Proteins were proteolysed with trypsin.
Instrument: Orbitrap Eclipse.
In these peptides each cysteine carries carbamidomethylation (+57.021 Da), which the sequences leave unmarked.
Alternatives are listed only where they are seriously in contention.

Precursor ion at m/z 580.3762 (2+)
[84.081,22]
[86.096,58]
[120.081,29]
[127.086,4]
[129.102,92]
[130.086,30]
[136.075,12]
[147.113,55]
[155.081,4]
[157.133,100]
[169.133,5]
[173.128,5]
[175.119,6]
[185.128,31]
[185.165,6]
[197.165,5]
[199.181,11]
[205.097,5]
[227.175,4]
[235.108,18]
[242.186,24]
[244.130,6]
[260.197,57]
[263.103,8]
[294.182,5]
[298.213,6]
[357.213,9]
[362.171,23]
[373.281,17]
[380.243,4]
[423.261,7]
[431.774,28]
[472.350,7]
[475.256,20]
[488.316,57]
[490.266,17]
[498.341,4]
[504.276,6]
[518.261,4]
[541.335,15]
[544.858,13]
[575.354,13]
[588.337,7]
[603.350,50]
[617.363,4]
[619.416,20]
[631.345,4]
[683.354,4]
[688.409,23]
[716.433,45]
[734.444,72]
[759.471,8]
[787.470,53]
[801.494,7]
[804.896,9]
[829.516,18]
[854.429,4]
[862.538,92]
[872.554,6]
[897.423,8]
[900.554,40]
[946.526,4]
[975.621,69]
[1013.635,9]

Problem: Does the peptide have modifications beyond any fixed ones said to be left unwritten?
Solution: No, none.

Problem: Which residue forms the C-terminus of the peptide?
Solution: Lysine [K].

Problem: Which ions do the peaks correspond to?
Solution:
- 147.11: y1 +K
- 260.20: y2 +L
- 373.28: y3 +I
- 472.35: y4 +V
- 619.42: y5 +F
- 734.44: y6 +D
- 862.54: y7 +K
- 431.77: y7^2
- 975.62: y8 +I
- 488.32: y8^2
- 544.86: y9^2 +I
- 185.13: b2 +AI
- 298.21: b3 +I
- 541.34: b5 +KD
- 688.41: b6 +F
- 787.47: b7 +V
- 900.55: b8 +I
- 1013.64: b9 +L
- 129.10: y1-18
- 130.09: y1-17
- 242.19: y2-18
- 716.43: y6-18
- 423.26: y7-17^2
- 157.13: a2
- 759.47: a7
- 872.55: a8
- 199.18: int II-28
- 227.18: int II
- 235.11: int DF-28
- 244.13: int KD
- 263.10: int DF
- 357.21: int IKD
- 362.17: int DFV
- 475.26: int DFVI
- 490.27: int KDFV
- 84.08: immonium K-17
- 86.10: immonium L/I
- 120.08: immonium F

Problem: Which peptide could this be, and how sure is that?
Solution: {"AIIKDFVILK": "99%"}

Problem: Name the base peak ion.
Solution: The peak at m/z 157.133 is a2: the first 2 residues (AI), charge 1+, minus CO.